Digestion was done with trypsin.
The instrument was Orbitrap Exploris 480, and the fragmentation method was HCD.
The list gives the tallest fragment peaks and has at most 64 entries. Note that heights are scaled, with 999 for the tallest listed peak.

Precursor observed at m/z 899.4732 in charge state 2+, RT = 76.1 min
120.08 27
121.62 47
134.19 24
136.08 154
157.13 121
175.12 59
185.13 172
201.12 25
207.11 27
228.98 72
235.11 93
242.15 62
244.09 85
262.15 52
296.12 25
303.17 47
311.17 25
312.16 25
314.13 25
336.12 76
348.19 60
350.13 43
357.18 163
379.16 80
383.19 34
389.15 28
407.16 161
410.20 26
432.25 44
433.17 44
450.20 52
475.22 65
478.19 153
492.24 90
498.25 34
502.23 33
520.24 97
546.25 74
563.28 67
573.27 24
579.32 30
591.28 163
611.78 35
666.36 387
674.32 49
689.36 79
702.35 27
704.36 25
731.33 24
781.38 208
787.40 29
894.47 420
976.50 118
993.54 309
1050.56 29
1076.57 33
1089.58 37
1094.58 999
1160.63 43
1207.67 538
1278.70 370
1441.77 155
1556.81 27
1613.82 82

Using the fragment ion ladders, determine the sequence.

The precursor ion at m/z 899.4732 carries charge 2+, so its neutral mass is 1796.932 Da.

The y ions, taken from the C-terminus, build up from water plus a proton (19.018):
y1 175.12: +156.10 = R
y2 262.15: +87.03 = S
y4 432.25: +170.10 = a gap that fits A + V, or G + L/I (order open)
y5 579.32: +147.07 = F
y6 666.36: +87.04 = S
y7 781.38: +115.02 = D
y8 894.47: +113.09 = L/I
y9 993.54: +99.07 = V
y10 1094.58: +101.04 = T
y11 1207.67: +113.09 = L/I
y12 1278.70: +71.03 = A
y13 1441.77: +163.07 = Y
y15 1613.82: +172.05 = a gap that fits D + G (order open)
MH+ - last y ion: 184.12 = a gap that fits A + L/I (order open)

b ladder, starting at 1.007 for a proton, read from the N-terminus:
b2 185.13: +184.12 = a gap that fits A + L/I (order open)
b3 242.15: +57.02 = G
b4 357.18: +115.03 = D
b5 520.24: +163.06 = Y
b6 591.28: +71.04 = A
b7 704.36: +113.08 = L/I

These steps get as far as <184.12>GDYALTVLDSF<170.10>SR, leaving the gaps open. Read L as L or I.

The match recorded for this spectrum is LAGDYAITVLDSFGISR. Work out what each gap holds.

The gap of 184.12 is LA, calculated 184.121.
The gap of 170.10 is GI, calculated 170.106.
Its calculated mass is 1796.931 Da, and the precursor gives 1796.932.

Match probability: 99%
Peaks accounted for: 120.08 Imm-F | 136.08 Imm-Y | 157.13 a(2) | 175.12 y(1) | 185.13 b(2) | 201.12 internal-TV | 207.11 internal-YA-28 | 235.11 internal-YA | 242.15 b(3) | 244.09 internal-AGD | 262.15 y(2) | 336.12 internal-GDY | 348.19 internal-YAI | 350.13 internal-DYA | 357.18 b(4) | 407.16 internal-AGDY | 432.25 y(4) | 492.24 a(5) | 502.23 b(5)-18 | 520.24 b(5) | 563.28 a(6) | 573.27 b(6)-18 | 579.32 y(5) | 591.28 b(6) | 666.36 y(6) | 704.36 b(7) | 781.38 y(7) | 787.40 b(8)-18 | 894.47 y(8) | 993.54 y(9) | 1076.57 y(10)-18 | 1094.58 y(10) | 1207.67 y(11) | 1278.70 y(12) | 1441.77 y(13) | 1613.82 y(15)